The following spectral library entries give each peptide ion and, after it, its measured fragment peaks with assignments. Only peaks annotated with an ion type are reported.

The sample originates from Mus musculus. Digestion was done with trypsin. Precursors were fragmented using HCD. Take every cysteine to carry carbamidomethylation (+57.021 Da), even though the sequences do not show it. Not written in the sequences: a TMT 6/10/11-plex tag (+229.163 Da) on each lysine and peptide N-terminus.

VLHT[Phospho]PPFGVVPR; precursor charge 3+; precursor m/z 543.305
110.072=820 Imm-H, 175.119=175 y1, 230.171=539 tag ion, 255.146=340 y2-NH3, 272.173=188 y2, 290.195=310 b3++, 301.244=114 a1, 302.150=133 internal-PFG, 329.239=903 b1, 331.714=717 b4-H3PO4++
380.240=200 b5-H3PO4++, 401.220=149 internal-PFGV, 434.755=140 y8++, 442.324=999 b2, 502.298=107 b7-H3PO4++, 527.331=176 y5, 551.389=122 a3, 579.385=110 b3, 674.401=430 y6, 771.453=903 y7
Confidence in the match: 99%

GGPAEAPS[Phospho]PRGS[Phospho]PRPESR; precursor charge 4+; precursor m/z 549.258
102.056=224 Imm-E, 112.088=161 Imm-R-NH3, 155.082=37 internal-GP, 175.119=188 y1, 227.103=35 internal-PE, 230.171=230 tag ion, 254.162=215 internal-PR, 262.152=376 y2, 287.193=79 b1, 314.164=32 y5-NH3++
344.214=308 b2, 371.205=999 y6++, 480.257=96 internal-PRPE, 484.308=140 a4, 488.247=324 y4, 512.305=380 b4, 594.822=43 b11-H3PO4++, 613.352=177 a5, 623.332=87 b5-H2O, 641.348=498 b5
712.387=197 b6, 878.461=35 b8-H3PO4
Confidence in the match: 99%

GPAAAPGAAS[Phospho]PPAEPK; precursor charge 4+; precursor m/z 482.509
102.056=166 Imm-E, 141.103=37 internal-PA-CO, 155.082=188 internal-PG, 169.098=50 internal-PA, 226.120=172 internal-APG, 230.171=297 tag ion, 237.169=261 y2++, 287.192=138 b1, 297.156=55 internal-AAPG, 298.141=31 internal-PAE
376.277=485 y1, 384.246=33 b2, 427.288=178 a3, 455.283=437 b3, 473.330=999 y2, 498.325=257 a4, 526.320=895 b4, 569.364=128 a5, 584.362=34 y3-H2O, 597.358=374 b5
770.463=110 y5
Confidence in the match: 99%

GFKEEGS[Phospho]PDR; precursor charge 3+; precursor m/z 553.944
112.088=170 Imm-R-NH3, 120.082=46 Imm-F, 158.093=65 y1-NH3, 175.120=999 y1, 230.171=479 tag ion, 273.120=64 y2-NH3, 287.192=45 b1, 370.171=39 y3-NH3, 387.200=436 y3, 396.263=45 b3++
460.785=275 b4++, 513.243=60 y5-H3PO4, 521.286=943 precursor-H3PO4+++, 525.306=323 b5++, 588.328=295 b7-H3PO4++, 694.371=242 b9-H3PO4++
Confidence in the match: 99%

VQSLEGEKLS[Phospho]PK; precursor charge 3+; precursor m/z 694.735
230.171=777 tag ion, 301.244=156 a1, 329.239=210 b1, 376.276=93 y1, 457.298=125 b2, 473.330=497 y2, 506.852=58 y5-H3PO4++, 516.335=30 a3, 542.352=65 y3-H3PO4, 544.331=104 b3
599.883=88 y7-H3PO4++, 629.420=33 a4, 655.438=60 y4-H3PO4, 657.415=72 b4, 662.075=999 precursor-H3PO4+++, 664.405=28 y8-H3PO4++, 665.393=141 b8++, 720.945=26 y9-H3PO4++, 721.936=86 b9++, 756.447=278 b10-H3PO4++
764.462=46 y10-H3PO4++, 786.458=92 b5, 828.491=71 y11-H3PO4++, 843.479=39 b6, 944.525=25 a7, 972.522=78 b7
Confidence in the match: 99%